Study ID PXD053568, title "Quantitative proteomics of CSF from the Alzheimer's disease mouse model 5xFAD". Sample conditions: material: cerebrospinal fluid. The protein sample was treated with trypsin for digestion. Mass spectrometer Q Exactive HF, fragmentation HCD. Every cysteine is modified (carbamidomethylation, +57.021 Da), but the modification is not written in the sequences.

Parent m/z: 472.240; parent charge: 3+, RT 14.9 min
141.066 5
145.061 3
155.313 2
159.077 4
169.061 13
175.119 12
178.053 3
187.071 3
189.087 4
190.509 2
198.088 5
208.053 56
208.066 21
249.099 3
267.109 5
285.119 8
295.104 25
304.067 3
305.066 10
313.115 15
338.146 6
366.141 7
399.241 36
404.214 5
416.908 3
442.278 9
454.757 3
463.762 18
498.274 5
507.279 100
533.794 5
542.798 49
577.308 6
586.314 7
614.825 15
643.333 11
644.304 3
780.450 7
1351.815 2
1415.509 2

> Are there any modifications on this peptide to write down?
Nope.

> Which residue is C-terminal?
Arginine (R)

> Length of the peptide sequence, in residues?
15 residues.

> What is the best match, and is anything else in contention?
* EGGSASEGAARPVAR, 99%

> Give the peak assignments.
y(10)^2: 507.279
y(11)^2: 542.798
y(8)^2: 399.241
y(9)^2: 463.762
y(13)^2: 614.825
b(4)-H2O: 313.115
b(2)-H2O: 169.061
y(1): 175.119
y(14)^2: 643.333
y(4): 442.278
y(12)^2: 586.314
y(8)-NH3: 780.450
y(12)-H2O^2: 577.308
y(11)-H2O^2: 533.794
y(10)-H2O^2: 498.274
a(2): 159.077
b(2): 187.071
GS internal: 145.061
y(9)-H2O^2: 454.757